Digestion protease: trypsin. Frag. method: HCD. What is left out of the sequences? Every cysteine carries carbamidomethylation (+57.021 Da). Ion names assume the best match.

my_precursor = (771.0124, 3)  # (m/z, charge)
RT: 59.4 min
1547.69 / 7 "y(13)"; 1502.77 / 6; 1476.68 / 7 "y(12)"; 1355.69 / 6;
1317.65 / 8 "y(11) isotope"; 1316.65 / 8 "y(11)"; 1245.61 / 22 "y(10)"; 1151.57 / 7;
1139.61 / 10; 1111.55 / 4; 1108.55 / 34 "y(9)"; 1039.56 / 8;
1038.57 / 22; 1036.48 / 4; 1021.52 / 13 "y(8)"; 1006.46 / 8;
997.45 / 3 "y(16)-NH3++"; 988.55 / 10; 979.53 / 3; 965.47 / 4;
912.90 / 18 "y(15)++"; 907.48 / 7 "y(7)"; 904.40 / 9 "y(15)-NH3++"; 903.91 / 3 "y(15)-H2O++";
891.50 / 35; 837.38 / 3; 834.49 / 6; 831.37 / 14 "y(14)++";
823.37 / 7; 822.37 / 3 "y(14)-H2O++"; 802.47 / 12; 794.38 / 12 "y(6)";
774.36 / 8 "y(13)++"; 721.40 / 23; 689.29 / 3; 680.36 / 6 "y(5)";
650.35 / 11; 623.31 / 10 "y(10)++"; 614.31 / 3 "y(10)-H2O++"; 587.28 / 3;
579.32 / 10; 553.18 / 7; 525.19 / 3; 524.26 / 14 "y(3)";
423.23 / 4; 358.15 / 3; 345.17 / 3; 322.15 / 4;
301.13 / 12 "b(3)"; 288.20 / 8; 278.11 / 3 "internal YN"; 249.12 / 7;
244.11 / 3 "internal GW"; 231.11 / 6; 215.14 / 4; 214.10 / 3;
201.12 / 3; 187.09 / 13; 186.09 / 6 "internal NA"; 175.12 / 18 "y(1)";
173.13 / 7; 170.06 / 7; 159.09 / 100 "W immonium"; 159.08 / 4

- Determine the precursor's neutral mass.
  (m/z − 1.00728) × 3 = 2310.015 Da.

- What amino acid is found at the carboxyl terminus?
  Arginine, symbol R.

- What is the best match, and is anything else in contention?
  #1 GGWWYNACAHSNLNGVWYR (prob. 0.99)

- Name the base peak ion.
  The peak at m/z 159.09 is the ion W immonium, which here means the immonium ion of tryptophan.

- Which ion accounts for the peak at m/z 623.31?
  The ion at m/z 623.31 is y(10)++, corresponding to the last 10 residues (HSNLNGVWYR), charge 2+.

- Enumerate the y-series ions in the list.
  y1, y3, y5, y6, y7, y8, y9, y10, y11, y12, y13, y14 and y15.

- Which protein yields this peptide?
  Angiopoietin-related protein 1 (ANGPTL1, O95841), residues 438 to 456 (not unique: other genes encoding it, 1).